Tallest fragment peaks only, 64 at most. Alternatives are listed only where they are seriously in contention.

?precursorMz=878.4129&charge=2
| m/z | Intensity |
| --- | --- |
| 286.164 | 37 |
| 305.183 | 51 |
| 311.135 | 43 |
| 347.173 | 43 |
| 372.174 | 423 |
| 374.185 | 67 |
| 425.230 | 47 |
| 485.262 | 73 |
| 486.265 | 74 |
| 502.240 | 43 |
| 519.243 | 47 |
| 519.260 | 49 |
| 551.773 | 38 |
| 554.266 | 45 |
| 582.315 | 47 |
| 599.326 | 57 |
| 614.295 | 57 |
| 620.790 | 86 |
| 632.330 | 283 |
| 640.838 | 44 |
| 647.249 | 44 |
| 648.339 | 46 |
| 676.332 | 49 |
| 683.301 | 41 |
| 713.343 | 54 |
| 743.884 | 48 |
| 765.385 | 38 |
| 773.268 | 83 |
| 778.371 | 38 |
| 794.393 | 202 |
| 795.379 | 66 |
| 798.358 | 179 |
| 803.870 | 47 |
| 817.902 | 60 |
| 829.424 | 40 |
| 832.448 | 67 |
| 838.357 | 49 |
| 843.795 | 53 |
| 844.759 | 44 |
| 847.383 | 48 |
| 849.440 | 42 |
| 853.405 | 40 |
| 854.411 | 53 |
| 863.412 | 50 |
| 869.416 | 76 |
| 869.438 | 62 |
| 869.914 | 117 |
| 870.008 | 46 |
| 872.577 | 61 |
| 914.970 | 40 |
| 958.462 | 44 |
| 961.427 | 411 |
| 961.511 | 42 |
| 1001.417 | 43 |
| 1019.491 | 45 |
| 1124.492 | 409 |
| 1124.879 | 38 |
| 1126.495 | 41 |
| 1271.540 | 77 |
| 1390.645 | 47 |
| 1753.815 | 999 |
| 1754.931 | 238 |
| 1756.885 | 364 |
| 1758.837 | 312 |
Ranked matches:
1) IEEIFYYYDTNTGK | 90%
Formula: C82H114N16O27; Precursor error: +4.2 ppm; Bonds covered: 6 of 13; Protein's organism: Bos taurus
Marked peaks: {"y3": 305.18, "y7": 798.36, "y8": 961.43, "y9": 1124.49, "y10": 1271.54, "b3": 372.17, "b4": 485.26, "b5": 632.33, "b6": 795.38, "b7": 958.46, "prec-H2O 2+": 869.42, "int(EEIF)": 519.24, "prec-H2O 2+ 13C": 869.91}

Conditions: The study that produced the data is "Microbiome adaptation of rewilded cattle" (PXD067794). organism=Bos taurus. Recorded for this sample: material: feces; setting: rewilded free-ranging herd, forest and coastal foraging; extract: microbial cell protein, in-gel tryptic digest. Enzyme: trypsin. Spectrometer: timsTOF Pro.